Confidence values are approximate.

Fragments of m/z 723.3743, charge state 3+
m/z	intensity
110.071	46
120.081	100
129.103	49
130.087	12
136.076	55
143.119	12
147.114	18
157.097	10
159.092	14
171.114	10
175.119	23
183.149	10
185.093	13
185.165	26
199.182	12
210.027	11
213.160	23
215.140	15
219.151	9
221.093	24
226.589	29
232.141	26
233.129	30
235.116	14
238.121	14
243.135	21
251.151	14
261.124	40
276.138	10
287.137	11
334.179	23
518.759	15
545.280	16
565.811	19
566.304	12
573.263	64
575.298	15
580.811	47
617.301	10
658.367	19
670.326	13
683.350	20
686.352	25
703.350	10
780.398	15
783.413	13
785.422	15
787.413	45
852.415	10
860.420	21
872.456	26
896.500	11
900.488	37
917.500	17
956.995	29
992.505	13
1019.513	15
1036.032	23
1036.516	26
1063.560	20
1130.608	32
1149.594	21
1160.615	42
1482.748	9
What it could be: {"PSAPSRPVDELFSVIPEDGR": 0.99}
Theoretical neutral mass: 2167.0909 Da; Measured neutral mass: 2167.101 Da; Termini: one end was not made by the enzyme; Order not shown by the fragments: P4-E10, P16-D18
Identified fragments:
y1: 175.12
y2: 232.14
y5: 573.26
y5 2+: 287.14
y6: 686.35
y7: 785.42
y8: 872.46
y9: 1019.51
y17 2+: 957.00
y18 2+: 992.51
y19 2+: 1036.03
b2: 185.09
b10: 1036.52
b10 2+: 518.76
b11: 1149.59
b11 2+: 575.30
b14: 1482.75
b3-H2O: 238.12
b11-H2O 2+: 566.30
b13-H2O 2+: 683.35
a2: 157.10
internal FSV: 334.18
immonium F: 120.08

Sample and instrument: The biological source of the sample is Arabidopsis thaliana. Experimental condition: strain: Col-0; genotype: wild type; treatment: 15N metabolic labelling. The digesting enzyme was trypsin. Fragmentation: HCD; instrument: Orbitrap Exploris 240.